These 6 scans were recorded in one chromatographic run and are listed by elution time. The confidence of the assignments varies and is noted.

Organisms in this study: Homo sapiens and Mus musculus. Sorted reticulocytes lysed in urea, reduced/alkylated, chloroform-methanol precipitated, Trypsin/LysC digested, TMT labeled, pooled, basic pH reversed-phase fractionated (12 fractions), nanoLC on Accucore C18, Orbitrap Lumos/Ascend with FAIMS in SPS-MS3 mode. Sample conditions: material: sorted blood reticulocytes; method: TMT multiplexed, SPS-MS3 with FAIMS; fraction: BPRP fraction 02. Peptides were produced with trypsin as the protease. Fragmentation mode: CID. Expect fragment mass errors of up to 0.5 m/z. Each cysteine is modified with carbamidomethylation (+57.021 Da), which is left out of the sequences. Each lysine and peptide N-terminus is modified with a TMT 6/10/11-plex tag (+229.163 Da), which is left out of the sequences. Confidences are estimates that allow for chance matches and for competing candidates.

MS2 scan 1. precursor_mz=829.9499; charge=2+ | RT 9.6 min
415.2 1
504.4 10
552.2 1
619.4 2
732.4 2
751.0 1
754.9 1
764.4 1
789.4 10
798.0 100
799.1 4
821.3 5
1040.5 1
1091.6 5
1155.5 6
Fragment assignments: 504.4 [y3+] | 619.4 [y4+] | 732.4 [y5+] | 1040.5 [b7+] | 1155.5 [b8+]
Assignment: ANHM[Oxidation]EVLDAGK
P(correct): 90%
Elemental formula: C65[13C]8H121N17[15N]2O22S
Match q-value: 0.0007

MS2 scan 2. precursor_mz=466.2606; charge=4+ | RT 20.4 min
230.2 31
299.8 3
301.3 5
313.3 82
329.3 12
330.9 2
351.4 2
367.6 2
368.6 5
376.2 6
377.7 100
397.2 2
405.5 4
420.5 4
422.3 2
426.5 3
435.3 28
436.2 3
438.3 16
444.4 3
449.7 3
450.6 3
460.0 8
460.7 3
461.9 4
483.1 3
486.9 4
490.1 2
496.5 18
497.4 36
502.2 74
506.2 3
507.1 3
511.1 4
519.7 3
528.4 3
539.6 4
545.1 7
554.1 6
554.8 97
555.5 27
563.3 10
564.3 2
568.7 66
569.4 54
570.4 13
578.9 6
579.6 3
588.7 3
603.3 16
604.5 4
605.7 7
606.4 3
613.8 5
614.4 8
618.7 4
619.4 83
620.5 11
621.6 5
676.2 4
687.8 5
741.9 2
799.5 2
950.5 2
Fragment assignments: -
Assignment: no reliable match

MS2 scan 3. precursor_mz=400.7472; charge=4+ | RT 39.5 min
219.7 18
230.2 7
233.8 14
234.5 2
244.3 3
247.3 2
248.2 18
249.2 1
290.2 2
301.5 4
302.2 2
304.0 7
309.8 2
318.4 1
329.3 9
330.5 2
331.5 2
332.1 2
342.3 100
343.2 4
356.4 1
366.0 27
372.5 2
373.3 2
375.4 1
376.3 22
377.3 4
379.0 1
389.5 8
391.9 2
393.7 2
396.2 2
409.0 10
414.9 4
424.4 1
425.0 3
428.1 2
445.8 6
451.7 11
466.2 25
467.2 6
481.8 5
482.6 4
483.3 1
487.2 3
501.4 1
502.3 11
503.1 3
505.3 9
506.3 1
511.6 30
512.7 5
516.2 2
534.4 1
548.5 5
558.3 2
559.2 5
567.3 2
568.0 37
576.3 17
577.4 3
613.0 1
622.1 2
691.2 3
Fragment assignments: -
Assignment: no reliable match

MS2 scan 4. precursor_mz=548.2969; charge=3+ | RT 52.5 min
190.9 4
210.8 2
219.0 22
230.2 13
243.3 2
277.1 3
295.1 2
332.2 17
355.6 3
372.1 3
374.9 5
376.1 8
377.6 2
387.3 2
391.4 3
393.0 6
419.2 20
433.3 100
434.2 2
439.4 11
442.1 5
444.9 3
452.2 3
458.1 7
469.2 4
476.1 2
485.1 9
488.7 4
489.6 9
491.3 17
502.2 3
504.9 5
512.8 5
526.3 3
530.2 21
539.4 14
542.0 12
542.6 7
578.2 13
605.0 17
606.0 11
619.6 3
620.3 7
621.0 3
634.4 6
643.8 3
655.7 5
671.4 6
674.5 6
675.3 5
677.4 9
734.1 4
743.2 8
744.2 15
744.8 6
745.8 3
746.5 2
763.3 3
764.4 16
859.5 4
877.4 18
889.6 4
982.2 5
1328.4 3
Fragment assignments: -
Assignment: no peptide assigned

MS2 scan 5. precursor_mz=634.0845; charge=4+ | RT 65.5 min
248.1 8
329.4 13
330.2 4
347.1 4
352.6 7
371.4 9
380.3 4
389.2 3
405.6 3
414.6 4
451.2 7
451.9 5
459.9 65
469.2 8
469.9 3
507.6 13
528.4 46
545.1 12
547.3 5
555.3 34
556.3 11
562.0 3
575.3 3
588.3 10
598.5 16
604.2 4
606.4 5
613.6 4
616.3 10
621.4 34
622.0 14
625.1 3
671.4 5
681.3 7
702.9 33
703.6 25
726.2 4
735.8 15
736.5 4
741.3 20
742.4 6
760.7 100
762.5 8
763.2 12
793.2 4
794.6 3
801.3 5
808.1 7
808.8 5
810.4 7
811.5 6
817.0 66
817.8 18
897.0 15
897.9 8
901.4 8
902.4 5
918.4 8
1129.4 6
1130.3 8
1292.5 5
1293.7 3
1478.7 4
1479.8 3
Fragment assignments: -
Assignment: unidentified

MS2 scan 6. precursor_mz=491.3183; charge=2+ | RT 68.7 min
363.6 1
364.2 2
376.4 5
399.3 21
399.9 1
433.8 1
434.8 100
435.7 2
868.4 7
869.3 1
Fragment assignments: -
Assignment: unknown